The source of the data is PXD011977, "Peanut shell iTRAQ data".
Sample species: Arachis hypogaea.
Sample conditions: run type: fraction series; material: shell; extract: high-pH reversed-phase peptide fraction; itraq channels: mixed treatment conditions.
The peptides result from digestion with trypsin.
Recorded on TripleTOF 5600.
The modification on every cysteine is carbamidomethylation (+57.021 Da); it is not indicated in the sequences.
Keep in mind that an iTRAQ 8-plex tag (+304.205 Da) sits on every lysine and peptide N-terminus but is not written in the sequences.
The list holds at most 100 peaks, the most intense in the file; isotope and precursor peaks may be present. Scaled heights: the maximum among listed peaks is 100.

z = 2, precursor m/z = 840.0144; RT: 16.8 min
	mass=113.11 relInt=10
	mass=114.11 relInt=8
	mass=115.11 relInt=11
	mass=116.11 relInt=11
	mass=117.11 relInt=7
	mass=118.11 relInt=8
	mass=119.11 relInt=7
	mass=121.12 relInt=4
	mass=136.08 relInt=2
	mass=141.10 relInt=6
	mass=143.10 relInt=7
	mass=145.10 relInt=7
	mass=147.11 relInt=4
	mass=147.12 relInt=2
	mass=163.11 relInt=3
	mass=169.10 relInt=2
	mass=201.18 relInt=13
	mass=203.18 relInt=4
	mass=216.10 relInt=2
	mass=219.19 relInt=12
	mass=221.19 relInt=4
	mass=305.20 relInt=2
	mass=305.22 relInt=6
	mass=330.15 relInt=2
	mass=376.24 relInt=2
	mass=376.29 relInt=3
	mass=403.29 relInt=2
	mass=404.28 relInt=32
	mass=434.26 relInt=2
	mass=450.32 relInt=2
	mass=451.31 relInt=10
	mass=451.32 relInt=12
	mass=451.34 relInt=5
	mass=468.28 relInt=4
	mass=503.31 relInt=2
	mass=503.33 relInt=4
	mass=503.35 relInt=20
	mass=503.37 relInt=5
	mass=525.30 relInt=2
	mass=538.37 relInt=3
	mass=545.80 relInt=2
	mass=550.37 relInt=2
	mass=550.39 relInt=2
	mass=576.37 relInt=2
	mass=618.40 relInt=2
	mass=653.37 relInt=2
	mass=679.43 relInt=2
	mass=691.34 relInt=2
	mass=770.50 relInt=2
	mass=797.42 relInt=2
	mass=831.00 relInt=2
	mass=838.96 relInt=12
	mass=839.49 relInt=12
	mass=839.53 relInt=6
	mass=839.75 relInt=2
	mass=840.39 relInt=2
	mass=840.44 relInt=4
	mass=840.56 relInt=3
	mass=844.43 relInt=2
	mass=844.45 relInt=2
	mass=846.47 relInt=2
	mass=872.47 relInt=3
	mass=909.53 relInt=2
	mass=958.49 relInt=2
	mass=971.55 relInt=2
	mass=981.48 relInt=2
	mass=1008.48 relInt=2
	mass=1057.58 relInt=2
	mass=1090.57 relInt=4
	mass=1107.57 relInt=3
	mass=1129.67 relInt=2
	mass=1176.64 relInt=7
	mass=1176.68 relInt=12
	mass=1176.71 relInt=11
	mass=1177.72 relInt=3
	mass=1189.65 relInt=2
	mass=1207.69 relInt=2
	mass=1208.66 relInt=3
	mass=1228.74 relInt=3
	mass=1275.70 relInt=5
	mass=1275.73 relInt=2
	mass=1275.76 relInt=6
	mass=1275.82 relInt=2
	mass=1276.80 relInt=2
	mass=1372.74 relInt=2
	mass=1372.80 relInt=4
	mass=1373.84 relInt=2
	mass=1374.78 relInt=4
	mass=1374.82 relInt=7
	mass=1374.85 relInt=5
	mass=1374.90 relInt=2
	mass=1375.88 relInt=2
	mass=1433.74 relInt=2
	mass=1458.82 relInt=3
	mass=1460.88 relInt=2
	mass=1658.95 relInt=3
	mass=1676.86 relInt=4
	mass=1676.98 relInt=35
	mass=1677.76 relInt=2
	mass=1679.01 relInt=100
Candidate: VVPAVTEEVK 0.99
Calculated mass: 1678.0126 Da; Cleavages seen: 6 of 9; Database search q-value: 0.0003; Precursor neutral mass: 1678.014 Da; Order taken from the database: P3-V5, T6-E7
Identified fragments: 451.32 = y1+, 550.39 = y2+, 679.43 = y3+, 909.53 = y5+, 1176.68 = y8+, 1275.73 = y9+, 404.28 = b1+, 503.35 = b2+, 770.50 = b5+, 376.29 = a1+, 831.00 = precursor-H2O++, 1679.01 = precursor+, 305.22 = intact tag, 113.11 = reporter ion, 114.11 = reporter ion, 115.11 = reporter ion, 116.11 = reporter ion, 117.11 = reporter ion, 118.11 = reporter ion, 119.11 = reporter ion, 121.12 = reporter ion